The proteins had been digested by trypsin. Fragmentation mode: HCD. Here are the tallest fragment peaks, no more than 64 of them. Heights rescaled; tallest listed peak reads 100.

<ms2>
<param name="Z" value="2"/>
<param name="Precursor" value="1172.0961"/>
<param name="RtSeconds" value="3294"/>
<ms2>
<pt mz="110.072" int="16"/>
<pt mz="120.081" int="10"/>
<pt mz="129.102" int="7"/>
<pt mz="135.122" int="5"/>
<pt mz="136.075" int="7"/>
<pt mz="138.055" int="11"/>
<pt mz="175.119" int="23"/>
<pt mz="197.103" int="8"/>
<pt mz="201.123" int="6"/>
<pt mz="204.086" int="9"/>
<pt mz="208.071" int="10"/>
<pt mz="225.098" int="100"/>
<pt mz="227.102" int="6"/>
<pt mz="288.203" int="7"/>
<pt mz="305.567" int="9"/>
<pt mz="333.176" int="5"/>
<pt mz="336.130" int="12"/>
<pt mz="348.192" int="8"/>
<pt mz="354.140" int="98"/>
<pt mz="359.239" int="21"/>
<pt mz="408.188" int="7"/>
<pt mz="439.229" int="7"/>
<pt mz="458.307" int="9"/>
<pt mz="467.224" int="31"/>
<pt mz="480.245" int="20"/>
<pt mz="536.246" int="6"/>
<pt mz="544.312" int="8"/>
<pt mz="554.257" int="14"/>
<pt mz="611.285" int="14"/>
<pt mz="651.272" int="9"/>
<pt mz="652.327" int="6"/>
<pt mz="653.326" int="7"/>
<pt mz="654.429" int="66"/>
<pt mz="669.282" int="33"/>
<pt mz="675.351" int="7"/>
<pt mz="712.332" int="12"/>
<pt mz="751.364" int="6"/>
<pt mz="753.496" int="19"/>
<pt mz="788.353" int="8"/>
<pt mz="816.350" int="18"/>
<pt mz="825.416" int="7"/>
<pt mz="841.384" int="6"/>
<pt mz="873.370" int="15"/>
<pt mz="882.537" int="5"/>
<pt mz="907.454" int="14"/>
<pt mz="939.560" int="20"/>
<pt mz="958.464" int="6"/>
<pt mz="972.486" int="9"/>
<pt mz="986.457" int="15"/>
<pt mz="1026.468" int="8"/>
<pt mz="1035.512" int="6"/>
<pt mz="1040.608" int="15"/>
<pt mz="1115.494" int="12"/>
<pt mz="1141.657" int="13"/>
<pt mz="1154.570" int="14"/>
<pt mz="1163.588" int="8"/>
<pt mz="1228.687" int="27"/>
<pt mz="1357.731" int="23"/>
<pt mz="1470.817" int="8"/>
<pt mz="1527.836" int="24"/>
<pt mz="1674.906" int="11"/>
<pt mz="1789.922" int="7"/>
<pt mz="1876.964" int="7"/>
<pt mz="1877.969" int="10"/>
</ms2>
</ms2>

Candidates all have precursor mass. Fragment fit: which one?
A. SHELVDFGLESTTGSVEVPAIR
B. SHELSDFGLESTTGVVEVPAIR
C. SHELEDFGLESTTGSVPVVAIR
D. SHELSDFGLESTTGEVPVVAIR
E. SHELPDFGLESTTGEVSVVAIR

Option D: SHELSDFGLESTTGEVPVVAIR. Ion matches (b and y): 7 for A, 23 for B, 10 for C, 26 for D and 8 for E.

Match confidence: 99%
Annotation: 175.12 -> y1 | 288.20 -> y2 | 359.24 -> y3 | 458.31 -> y4 | 654.43 -> y6 | 753.50 -> y7 | 882.54 -> y8 | 939.56 -> y9 | 1040.61 -> y10 | 1141.66 -> y11 | 1228.69 -> y12 | 1357.73 -> y13 | 1470.82 -> y14 | 1527.84 -> y15 | 1674.91 -> y16 | 1789.92 -> y17 | 1876.96 -> y18 | 225.10 -> b2 | 354.14 -> b3 | 467.22 -> b4 | 554.26 -> b5 | 669.28 -> b6 | 816.35 -> b7 | 873.37 -> b8 | 986.46 -> b9 | 1115.49 -> b10 | 336.13 -> b3-H2O | 536.25 -> b5-H2O | 651.27 -> b6-H2O | 197.10 -> a2 | 439.23 -> a4 | 788.35 -> a7 | 958.46 -> a9 | 1163.59 -> prec-NH3++ | 201.12 -> int(LS) | 110.07 -> Imm-H | 120.08 -> Imm-F | 1877.97 -> y18 13C